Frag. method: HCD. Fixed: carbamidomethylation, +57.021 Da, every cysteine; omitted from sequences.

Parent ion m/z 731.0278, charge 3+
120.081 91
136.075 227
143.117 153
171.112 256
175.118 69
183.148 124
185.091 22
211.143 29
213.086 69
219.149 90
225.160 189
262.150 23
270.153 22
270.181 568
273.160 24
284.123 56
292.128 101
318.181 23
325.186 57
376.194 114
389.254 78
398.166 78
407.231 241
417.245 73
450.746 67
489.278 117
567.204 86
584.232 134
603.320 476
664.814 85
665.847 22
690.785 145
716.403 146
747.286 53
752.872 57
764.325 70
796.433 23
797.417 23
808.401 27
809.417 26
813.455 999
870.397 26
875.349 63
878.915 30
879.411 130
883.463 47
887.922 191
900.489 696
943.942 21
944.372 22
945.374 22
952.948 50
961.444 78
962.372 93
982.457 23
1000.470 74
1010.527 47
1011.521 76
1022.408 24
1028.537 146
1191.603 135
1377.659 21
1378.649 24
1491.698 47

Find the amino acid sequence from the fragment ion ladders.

For precursor m/z 731.0278 and charge 3+: neutral mass 2190.062 Da.

The y series goes from the C-terminus, and its starting value is water plus a proton (19.018):
y1 175.118: +156.100 = R
y2 262.150: +87.032 = S
y3 376.194: +114.044 = N
y4 489.278: +113.084 = L/I
y5 603.320: +114.042 = N
y6 716.403: +113.083 = L/I
y7 813.455: +97.052 = P
y8 900.489: +87.034 = S
y9 1028.537: +128.048 = Q
y10 1191.603: +163.066 = Y
y12 1377.659: +186.056 = a gap that may be A + D, or E + G (this step gives no order)
y13 1491.698: +114.039 = N
What is left from the last y ion to MH+: 699.37 = residues left unassigned

b ions, from the N-terminus, starting at a proton (1.007):
b2 171.112: +170.105 = a gap that may be A + V, or G + L/I (this step gives no order)
b3 270.181: +99.069 = V
b4 417.245: +147.064 = F
b? 1000.470: +583.225 = residues left unassigned

Between the cleavages of b 417.245 and y 1491.698, by the precursor mass: 283.13 = a gap that may be P + W (this step gives no order)

Sequence with mass gaps: (170.105 Da)VF(283.13 Da)N(186.056 Da)YQSPLNLNSR. L = Leu or Ile.

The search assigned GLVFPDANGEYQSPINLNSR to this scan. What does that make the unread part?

Gap 170.105 -> GL (170.106)
Gap 283.13 -> PDA (283.117)
Gap 186.056 -> GE (186.064)
The whole peptide comes to 2190.071 Da, against 2190.062 measured.

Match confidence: very strong, 99%
Peaks accounted for: 175.118 y1; 262.150 y2; 376.194 y3; 489.278 y4; 603.320 y5; 716.403 y6; 813.455 y7; 407.231 y7++; 900.489 y8; 450.746 y8++; 1028.537 y9; 1191.603 y10; 1377.659 y12; 1491.698 y13; 887.922 y16++; 961.444 y17++; 171.112 b2; 270.181 b3; 417.245 b4; 1000.470 b10; 796.433 y7-NH3; 883.463 y8-NH3; 1010.527 y9-H2O; 1011.521 y9-NH3; 878.915 y16-H2O++; 879.411 y16-NH3++; 952.948 y17-NH3++; 982.457 b10-H2O; 143.117 a2; 389.254 a4; 183.148 PI-CO internal; 185.091 SP internal; 211.143 PI internal; 213.086 PD internal; 284.123 PDA internal; 292.128 YQ internal; 325.186 PIN internal; 398.166 PDAN internal; 584.232 PDANGE internal; 120.081 imm. F; 136.075 imm. Y